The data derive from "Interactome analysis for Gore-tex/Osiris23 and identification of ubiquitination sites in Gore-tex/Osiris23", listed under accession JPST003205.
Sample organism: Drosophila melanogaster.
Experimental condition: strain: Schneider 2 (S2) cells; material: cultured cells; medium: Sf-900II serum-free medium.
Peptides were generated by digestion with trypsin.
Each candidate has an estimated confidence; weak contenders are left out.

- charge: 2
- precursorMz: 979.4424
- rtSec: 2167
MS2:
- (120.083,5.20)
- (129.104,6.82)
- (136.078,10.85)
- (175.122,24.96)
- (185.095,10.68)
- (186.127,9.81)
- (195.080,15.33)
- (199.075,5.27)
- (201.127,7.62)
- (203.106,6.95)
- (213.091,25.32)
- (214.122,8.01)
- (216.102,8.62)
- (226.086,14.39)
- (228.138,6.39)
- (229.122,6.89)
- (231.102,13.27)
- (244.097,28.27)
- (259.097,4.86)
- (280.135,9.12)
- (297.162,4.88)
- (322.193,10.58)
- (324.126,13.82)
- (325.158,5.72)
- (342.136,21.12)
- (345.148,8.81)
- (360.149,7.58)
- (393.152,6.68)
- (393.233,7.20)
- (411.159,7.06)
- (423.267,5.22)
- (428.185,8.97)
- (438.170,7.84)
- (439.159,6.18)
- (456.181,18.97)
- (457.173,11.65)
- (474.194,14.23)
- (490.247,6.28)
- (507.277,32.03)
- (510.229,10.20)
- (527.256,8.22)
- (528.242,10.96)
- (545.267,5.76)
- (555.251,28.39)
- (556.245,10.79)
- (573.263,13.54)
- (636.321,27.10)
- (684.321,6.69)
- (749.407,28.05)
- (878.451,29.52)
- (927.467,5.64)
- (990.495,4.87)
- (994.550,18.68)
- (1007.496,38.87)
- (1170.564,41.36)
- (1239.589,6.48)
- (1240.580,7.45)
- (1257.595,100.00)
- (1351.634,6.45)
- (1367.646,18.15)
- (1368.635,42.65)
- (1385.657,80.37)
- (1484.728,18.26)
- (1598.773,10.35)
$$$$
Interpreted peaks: y1+ = 175.122 | y2+ = 322.193 | y3+ = 393.233 | y4+ = 507.277 | y5+ = 636.321 | y6+ = 749.407 | y7+ = 878.451 | y8+ = 1007.496 | y9+ = 1170.564 | y10+ = 1257.595 | y11+ = 1385.657 | y12+ = 1484.728 | y13+ = 1598.773 | b2+ = 231.102 | b3+ = 360.149 | b4+ = 474.194 | b5+ = 573.263 | y4-NH3+ = 490.247 | y10-H2O+ = 1239.589 | y10-NH3+ = 1240.580 | y11-H2O+ = 1367.646 | y11-NH3+ = 1368.635 | y11-H2O++ = 684.321 | b2-H2O+ = 213.091 | b3-H2O+ = 342.136 | b4-H2O+ = 456.181 | b5-H2O+ = 555.251 | a2+ = 203.106 | a5+ = 545.267 | int. NV-CO = 186.127 | int. NV = 214.122 | int. QS = 216.102 | int. EN-H2O = 226.086 | int. VQ = 228.138 | int. EN = 244.097 | int. EE = 259.097 | int. TEN = 345.148 | imm F = 120.083 | imm Y = 136.078
Match: ETENVQSYEEIENAFR (high)
Chemical formula: C83H124N22O33
Calculated mass: 1956.8701 Da
Cleavages seen: 14 of 15
Organism: Drosophila melanogaster
Residues the ladder does not order: E1-T2